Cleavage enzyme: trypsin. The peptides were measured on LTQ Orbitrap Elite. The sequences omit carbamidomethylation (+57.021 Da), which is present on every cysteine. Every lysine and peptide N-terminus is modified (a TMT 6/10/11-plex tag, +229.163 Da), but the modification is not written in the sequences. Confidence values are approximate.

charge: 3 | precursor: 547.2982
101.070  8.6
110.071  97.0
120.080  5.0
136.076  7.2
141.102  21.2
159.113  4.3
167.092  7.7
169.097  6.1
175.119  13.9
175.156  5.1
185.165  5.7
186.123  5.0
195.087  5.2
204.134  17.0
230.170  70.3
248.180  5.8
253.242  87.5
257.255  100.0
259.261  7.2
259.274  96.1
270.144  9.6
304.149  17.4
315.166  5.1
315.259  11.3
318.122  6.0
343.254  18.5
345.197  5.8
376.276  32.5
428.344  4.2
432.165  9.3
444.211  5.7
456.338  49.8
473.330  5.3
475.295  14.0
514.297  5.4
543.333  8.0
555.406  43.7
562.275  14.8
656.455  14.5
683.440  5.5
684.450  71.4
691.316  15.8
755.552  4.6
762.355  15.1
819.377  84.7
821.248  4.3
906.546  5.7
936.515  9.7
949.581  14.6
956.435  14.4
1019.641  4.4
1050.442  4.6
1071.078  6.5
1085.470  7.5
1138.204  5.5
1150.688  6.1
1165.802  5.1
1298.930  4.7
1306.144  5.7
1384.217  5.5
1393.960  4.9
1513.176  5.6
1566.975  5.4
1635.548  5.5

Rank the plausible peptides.
ILVEHGAELNCR
Reliability: firm, 99%

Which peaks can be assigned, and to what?
immonium H at 110.071, internal HG-CO at 167.092, y1 at 175.119, internal HG at 195.087, intact tag at 230.170, a1 at 315.259, y2-NH3 at 318.122, b1 at 343.254, a2 at 428.344, y3-NH3 at 432.165, b2 at 456.338, b3 at 555.406, y4 at 562.275, a4 at 656.455, b4 at 684.450, y5 at 691.316, y6 at 762.355, y7 at 819.377, y8 at 956.435, y9 at 1085.470

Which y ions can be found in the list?
y1, y4, y5, y6, y7, y8 and y9.